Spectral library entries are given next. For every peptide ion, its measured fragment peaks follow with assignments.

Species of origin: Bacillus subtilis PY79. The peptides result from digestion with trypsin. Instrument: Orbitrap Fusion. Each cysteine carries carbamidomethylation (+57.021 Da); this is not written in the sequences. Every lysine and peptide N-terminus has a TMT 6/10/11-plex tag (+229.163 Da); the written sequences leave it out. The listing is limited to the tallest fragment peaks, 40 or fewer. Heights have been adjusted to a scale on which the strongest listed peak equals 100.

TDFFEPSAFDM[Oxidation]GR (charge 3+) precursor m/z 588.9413
102.055 10 imm E
110.072 11
120.081 57 imm F
136.076 19
167.082 5
175.119 9 y(1)
176.160 6
221.104 7
230.171 43 intact tag
248.181 16
249.099 17
259.270 100
313.187 6
315.178 22 y(3)-CH4SO
376.277 57
377.158 28
379.177 6 y(3)
430.206 5 y(4)-CH4SO
446.246 63 b(2)
489.361 6
494.204 6 y(4)
496.232 7
523.346 20
524.227 16
565.320 15 a(3)
577.275 12 y(5)-CH4SO
593.315 65 b(3)
609.314 6
641.273 10 y(5)
648.312 15 y(6)-CH4SO
712.310 8 y(6)
712.389 25 a(4)
735.344 31 y(7)-CH4SO
740.384 37 b(4)
799.342 14 y(7)
832.396 45 y(8)-CH4SO
841.431 14 a(5)
869.426 26 b(5)
896.396 12 y(8)
1018.631 7
How sure: 99%

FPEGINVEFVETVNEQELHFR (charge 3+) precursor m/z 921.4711
110.071 12 imm H
120.081 26 imm F
136.076 21
175.119 20 y(1)
176.160 7
229.119 9 internal VE
230.171 50 intact tag
248.182 13
259.268 100
301.245 8
322.188 7 y(2)
329.240 8
343.162 7 internal NVE
376.277 23
377.240 17 b(1)
442.221 8 y(3)-NH3
459.248 8 y(3)
572.333 11 y(4)
592.352 10
603.336 12 b(3)
660.358 52 b(4)
745.447 12 a(5)
773.442 37 b(5)
808.441 8
829.434 12 y(6)
855.470 17
857.476 38
887.485 68 b(6)
958.474 7 y(7)
986.552 36 b(7)
1072.519 23 y(8)
1094.564 10
1115.595 36 b(8)
1171.585 12 y(9)
1262.664 8 b(9)
1272.634 17 y(10)
1401.677 15 y(11)
1500.746 8 y(12)
2369.116 17
2540.221 7
How sure: 99%

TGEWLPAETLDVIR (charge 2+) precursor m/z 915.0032
110.071 4
169.097 5 internal PA
173.056 4
175.119 22 y(1)
176.160 6
188.160 6
230.171 34 intact tag
248.181 5
259.269 100
271.177 6 y(2)-NH3
286.140 7
298.140 9 internal PAE
303.224 7 a(1)
317.176 4
331.219 8 b(1)
357.178 7
376.277 10
381.178 5
387.272 31 y(3)
388.240 6 b(2)
399.189 6 internal PAET
489.288 15 a(3)
517.284 50 b(3)
539.341 6
609.290 4
627.301 12 internal PAETLD
675.369 20 a(4)
703.364 39 b(4)
716.432 7 y(6)
788.454 10 a(5)
816.448 33 b(5)
984.537 4 b(7)
1013.565 30 y(9)
1113.582 4 b(8)
1126.649 7 y(10)
1312.729 5 y(11)
1313.732 6 y(11) isotope
1442.749 4 b(11)
1499.797 6
1671.876 20
How sure: 99%